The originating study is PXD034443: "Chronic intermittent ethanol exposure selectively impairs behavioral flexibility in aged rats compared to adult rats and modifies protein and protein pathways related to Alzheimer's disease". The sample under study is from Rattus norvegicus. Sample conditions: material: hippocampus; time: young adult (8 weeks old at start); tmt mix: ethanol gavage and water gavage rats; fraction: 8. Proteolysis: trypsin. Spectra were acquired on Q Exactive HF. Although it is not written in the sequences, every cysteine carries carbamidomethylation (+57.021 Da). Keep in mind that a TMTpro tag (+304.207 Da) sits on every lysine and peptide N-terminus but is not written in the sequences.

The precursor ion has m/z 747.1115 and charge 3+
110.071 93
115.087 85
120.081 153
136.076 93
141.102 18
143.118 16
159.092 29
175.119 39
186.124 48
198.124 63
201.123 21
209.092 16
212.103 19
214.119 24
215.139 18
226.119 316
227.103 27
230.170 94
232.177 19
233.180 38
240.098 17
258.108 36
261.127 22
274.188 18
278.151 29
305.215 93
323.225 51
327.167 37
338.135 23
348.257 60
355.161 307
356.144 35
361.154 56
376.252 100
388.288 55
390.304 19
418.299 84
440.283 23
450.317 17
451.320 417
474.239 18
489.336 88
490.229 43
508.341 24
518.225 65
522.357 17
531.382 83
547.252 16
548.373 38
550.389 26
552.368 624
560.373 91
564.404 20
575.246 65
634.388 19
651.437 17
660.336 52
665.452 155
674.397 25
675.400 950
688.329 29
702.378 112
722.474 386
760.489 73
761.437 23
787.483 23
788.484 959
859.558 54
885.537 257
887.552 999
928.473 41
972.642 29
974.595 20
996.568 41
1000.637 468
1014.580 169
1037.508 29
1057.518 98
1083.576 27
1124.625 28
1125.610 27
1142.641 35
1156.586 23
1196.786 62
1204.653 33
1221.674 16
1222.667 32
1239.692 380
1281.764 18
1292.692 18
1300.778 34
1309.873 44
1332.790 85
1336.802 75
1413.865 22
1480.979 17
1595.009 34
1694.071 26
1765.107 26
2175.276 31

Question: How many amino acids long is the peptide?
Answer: The peptide has 15 residues.

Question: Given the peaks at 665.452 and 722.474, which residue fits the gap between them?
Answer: With a residue mass of 57.021, glycine (G) matches the gap of 57.022.

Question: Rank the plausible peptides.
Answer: ALADIVIPQEYGITK (0.99)

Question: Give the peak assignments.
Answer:
136.076 immonium Y
198.124 PQ-CO internal
215.139 IT internal
226.119 PQ internal
240.098 QE-H2O internal
258.108 QE internal
305.215 tag ion
348.257 a1
355.161 PQE internal
376.252 b1
451.320 y1
489.336 b2
518.225 PQEY internal
552.368 y2
560.373 b3
575.246 PQEYG internal
665.452 y3
675.400 b4
688.329 PQEYGI internal
722.474 y4
760.489 a5
788.484 b5
859.558 a6
885.537 y5
887.552 b6
972.642 a7
996.568 y6-H2O
1000.637 b7
1014.580 y6
1124.625 y7-H2O
1125.610 y7-NH3
1142.641 y7
1221.674 y8-H2O
1222.667 y8-NH3
1239.692 y8

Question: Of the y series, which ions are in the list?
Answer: y1, y2, y3, y4, y5, y6, y7 and y8.

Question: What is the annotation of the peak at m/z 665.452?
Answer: That peak, m/z 665.452, is y3: the last 3 residues (ITK), charge 1+.

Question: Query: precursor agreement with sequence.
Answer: Computed m/z 747.1113, giving +0.3 ppm error.